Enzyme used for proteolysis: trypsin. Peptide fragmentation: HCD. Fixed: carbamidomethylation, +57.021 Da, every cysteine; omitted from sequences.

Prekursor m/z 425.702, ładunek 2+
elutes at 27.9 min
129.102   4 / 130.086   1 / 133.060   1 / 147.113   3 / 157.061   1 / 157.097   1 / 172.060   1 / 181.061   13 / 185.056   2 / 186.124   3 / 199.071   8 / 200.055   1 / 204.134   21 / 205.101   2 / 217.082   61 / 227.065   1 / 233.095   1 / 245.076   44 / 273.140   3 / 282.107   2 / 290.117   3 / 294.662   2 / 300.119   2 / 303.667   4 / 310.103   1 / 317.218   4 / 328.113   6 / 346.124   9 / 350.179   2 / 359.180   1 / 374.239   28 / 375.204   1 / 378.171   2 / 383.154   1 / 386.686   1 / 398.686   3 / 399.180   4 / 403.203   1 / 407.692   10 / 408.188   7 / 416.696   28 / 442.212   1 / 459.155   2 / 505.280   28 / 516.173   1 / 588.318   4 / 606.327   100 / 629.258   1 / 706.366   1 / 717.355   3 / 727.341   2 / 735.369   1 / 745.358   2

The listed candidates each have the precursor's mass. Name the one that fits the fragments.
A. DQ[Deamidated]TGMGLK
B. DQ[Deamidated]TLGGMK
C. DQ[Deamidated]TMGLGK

C, namely DQ[Deamidated]TMGLGK. How many b and y ions does each candidate match? 8 for A, 7 for B and 10 for C.

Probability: 99%
Interpreted peaks: 606.327 [y6], 217.082 [a2], 245.076 [b2], 374.239 [y4], 416.696 [precursor-H2O(2+)], 505.280 [y5], 204.134 [y2], 346.124 [b3], 328.113 [b3-H2O], 317.218 [y3], 588.318 [y6-H2O], 303.667 [y6(2+)], 129.102 [y1-H2O], 717.355 [y7-H2O], 147.113 [y1], 290.117 [internal-TMG], 186.124 [y2-H2O], 294.662 [y6-H2O(2+)], 205.101 [internal-TM-CO], 459.155 [b4-H2O], 130.086 [y1-NH3], 359.180 [y7-H2O(2+)], 735.369 [y7], 403.203 [internal-TMGL], 233.095 [internal-TM], 227.065 [b2-H2O], 629.258 [b6-H2O], 516.173 [b5-H2O]